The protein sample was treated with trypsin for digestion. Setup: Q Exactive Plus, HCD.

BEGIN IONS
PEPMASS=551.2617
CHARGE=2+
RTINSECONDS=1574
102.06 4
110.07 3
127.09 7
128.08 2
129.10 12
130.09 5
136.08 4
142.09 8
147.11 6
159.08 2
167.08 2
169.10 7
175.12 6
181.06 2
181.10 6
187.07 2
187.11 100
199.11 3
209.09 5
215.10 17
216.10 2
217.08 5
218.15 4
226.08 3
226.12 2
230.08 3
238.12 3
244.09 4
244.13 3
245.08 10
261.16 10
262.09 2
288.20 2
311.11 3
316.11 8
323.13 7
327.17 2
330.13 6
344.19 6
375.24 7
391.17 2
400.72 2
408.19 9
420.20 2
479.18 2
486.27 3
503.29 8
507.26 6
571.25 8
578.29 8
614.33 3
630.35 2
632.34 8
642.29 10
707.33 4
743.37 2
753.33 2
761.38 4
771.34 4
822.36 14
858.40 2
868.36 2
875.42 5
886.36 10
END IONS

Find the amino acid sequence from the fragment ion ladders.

Neutral mass 1100.509 Da (precursor m/z 551.2617, 2+).

y-ion ladder, read starting at the C-terminus, from H2O plus a proton (19.018):
y1 175.12: +156.10 = R
y2 288.20: +113.08 = L/I
y3 375.24: +87.04 = S
y4 503.29: +128.05 = Q
y5 632.34: +129.05 = E
y6 761.38: +129.04 = E
y7 875.42: +114.04 = N
Difference between MH+ and the last y ion: 226.10 = a gap (could be E + P, in either order)

These steps get as far as [gap 226.10]NEEQSLR, leaving the gaps open. Mass does not tell L from I, so L stands for either.

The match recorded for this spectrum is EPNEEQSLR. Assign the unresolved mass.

- EP: calculated 226.095, observed 226.10
Peptide mass: 1100.510 Da (calculated).

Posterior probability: 0.99
Ion assignments:
y1+ 175.12
y2+ 288.20
y3+ 375.24
y4+ 503.29
y5+ 632.34
y6+ 761.38
y7+ 875.42
y4-NH3+ 486.27
y5-H2O+ 614.33
y6-H2O+ 743.37
y7-NH3+ 858.40
b2-H2O+ 209.09
b3-H2O+ 323.13
a1+ 102.06
a2+ 199.11
Looks chimeric with: DVDEAYM(ox)NK/2 at m/z 550.73, with y1+ 147.11, b2+ 215.10, y2+ 261.16, b3+ 330.13, y3+ 408.19, y4+ 571.25, y5+ 642.29, y6+ 771.34, y7+ 886.36